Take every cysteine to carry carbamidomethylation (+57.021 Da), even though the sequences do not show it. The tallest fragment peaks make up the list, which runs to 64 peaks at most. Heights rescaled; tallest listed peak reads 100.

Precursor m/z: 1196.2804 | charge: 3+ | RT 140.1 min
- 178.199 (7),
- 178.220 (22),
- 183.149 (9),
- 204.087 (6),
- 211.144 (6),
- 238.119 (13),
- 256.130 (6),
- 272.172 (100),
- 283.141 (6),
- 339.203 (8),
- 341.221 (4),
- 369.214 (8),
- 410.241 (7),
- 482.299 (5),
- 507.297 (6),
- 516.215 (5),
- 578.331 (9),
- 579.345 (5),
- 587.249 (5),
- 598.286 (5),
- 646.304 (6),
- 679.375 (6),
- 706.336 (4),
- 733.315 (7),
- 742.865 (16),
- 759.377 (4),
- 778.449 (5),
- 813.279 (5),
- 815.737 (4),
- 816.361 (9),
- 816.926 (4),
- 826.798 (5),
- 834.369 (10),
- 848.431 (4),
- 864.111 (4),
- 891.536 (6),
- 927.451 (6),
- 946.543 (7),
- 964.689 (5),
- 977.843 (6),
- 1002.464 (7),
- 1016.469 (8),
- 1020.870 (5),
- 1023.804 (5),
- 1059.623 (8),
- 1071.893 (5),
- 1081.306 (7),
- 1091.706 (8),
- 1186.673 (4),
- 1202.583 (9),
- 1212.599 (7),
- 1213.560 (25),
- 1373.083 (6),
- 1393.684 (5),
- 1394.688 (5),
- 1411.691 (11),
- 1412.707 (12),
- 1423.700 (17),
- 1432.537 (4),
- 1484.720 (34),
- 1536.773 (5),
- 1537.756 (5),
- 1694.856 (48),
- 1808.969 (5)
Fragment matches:
- 272.172: y2 +PR
- 646.304: y5 +CVD
- 759.377: y6 +L
- 1202.583: y10
- 1484.720: y13 +PGQ
- 742.865: y13^2
- 1694.856: y15 +PL
- 733.315: b7
- 834.369: b8 +T
- 1002.464: b10 +PA
- 1212.599: b12 +PI
- 1411.691: b14 +QA
- 516.215: b5-18
- 587.249: b6-18
- 816.361: b8-18
- 1393.684: b14-18
- 183.149: internal PI-28
- 211.144: internal PI
- 238.119: internal APS-18
- 256.130: internal APS
- 283.141: internal PGQ
- 339.203: internal PIQ
- 369.214: internal PSAI
- 410.241: internal APIQ
- 482.299: internal PSAIL
- 507.297: internal PAPIQ
- 578.331: internal PAPIQA
- 598.286: internal PGQSVE
- 1394.688: b14-18 iso1
Possible peptides:
#1 EATMTAQTPAPIQAPSAILPLPGQSVEQLCVDPR: 0.90
Modified residues: only the fixed ones
Molecular formula: C155H256N42O51S2
Calculated monoisotopic mass: 3585.8171 Da
Error: +0.6 ppm
Backbone bonds with an ion: 11 of 33
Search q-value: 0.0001

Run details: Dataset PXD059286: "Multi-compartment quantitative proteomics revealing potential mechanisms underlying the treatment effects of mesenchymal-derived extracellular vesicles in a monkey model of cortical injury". Sample organism: Macaca mulatta. Sample conditions: material: depleted plasma; health: cortical injury of primary motor cortex; time: 14 days after injury (before second infusion). Digested with trypsin. Spectra were recorded on Orbitrap Fusion Lumos using HCD fragmentation.